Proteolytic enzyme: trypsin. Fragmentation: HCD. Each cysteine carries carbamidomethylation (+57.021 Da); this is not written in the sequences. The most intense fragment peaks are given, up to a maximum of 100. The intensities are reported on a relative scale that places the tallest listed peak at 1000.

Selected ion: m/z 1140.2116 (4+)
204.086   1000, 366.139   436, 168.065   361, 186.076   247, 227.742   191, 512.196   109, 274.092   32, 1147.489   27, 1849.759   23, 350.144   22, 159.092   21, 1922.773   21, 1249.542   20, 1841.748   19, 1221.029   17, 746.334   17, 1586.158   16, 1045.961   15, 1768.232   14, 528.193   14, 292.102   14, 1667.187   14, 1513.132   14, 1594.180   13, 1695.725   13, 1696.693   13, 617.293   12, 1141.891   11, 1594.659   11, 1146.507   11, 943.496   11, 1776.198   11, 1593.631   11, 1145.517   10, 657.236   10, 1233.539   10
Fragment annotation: none made
Top candidate: none found
Measured neutral mass: 4556.817 Da